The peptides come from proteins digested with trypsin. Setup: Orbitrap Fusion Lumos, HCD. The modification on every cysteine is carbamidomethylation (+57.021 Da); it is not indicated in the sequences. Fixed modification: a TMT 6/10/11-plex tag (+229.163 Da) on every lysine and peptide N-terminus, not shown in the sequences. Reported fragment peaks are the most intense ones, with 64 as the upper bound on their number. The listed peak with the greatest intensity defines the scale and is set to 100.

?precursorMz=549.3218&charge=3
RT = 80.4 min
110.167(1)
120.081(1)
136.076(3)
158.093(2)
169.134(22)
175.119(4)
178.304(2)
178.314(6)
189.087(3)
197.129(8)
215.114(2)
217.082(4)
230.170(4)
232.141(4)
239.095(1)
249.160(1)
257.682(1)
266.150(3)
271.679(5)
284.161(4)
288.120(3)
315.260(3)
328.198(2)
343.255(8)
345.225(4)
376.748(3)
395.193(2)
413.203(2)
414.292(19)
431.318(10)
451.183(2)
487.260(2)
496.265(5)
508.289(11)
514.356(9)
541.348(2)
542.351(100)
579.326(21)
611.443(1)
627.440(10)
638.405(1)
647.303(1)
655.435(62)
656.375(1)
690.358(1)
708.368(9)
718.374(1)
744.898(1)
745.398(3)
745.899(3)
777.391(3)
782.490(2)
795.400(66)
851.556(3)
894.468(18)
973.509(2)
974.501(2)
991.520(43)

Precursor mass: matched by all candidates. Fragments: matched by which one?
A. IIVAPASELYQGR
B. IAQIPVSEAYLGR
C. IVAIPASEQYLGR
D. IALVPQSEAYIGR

B = IAQIPVSEAYLGR. In terms of matched b and y ions, the counts are 3 for A, 15 for B, 5 for C and 10 for D.

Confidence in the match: secure
Fragment ions: 136.08 (immonium Y), 158.09 (y1-NH3+), 169.13 (int PV-CO), 175.12 (y1+), 189.09 (int SE-CO), 197.13 (int PV), 215.11 (y2-NH3+), 217.08 (int SE), 230.17 (whole tag), 232.14 (y2+), 266.15 (int PVS-H2O), 284.16 (int PVS), 288.12 (int SEA), 315.26 (a1+), 328.20 (y3-NH3+), 343.26 (b1+), 345.23 (y3+), 413.20 (int PVSE), 414.29 (b2+), 451.18 (int SEAY), 487.26 (y9-H2O++), 496.27 (y9++), 508.29 (y4+), 514.36 (a3+), 542.35 (b3+), 579.33 (y5+), 627.44 (a4+), 638.41 (b4-NH3+), 647.30 (int PVSEAY), 655.44 (b4+), 690.36 (y6-H2O+), 708.37 (y6+), 777.39 (y7-H2O+), 795.40 (y7+), 851.56 (b6+), 894.47 (y8+), 973.51 (y9-H2O+), 974.50 (y9-NH3+), 991.52 (y9+)